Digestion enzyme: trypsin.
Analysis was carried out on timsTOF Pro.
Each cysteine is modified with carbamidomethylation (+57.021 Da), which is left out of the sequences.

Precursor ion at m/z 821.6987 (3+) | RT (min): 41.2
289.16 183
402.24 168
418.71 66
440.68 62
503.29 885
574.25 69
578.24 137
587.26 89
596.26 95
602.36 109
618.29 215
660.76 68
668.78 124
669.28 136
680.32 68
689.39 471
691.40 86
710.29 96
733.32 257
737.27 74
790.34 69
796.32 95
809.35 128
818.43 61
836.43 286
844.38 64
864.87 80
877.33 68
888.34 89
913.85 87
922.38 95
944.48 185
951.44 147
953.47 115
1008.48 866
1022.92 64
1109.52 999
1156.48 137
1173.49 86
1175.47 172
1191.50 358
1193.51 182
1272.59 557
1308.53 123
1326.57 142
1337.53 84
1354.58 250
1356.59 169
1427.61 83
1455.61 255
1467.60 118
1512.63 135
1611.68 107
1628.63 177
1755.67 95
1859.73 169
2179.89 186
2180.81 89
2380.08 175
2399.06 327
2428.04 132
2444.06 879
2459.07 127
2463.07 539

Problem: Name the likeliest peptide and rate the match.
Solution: {"TKDCLDGNGETYTGDM(+15.99)SVTLGGR": 0.99}

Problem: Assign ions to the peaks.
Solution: y3 at 289.16, y4 at 402.24, y8++ at 418.71, y5 at 503.29, b11++ at 596.26, y6 at 602.36, b5 at 618.29, b12-H2O++ at 668.78, b12-NH3++ at 669.28, y7 at 689.39, b6 at 733.32, b7 at 790.34, y8-H2O at 818.43, y8 at 836.43, y10-CH4SO at 944.48, y9 at 951.44, y10 at 1008.48, b19-NH3++ at 1022.92, y11 at 1109.52, b11-H2O at 1173.49, b11 at 1191.50, y12 at 1272.59, b12-NH3 at 1337.53, y13-NH3 at 1356.59, a13 at 1427.61, b13 at 1455.61, b14 at 1512.63, p at 2463.07

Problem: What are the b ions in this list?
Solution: b5, b6, b7, b11, b13 and b14.

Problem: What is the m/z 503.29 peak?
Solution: m/z 503.29: y5, the last 5 residues (TLGGR), charge 1+.

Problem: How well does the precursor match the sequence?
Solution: The calculated m/z equals 821.6969; accordingly, the error equals +2.2 ppm.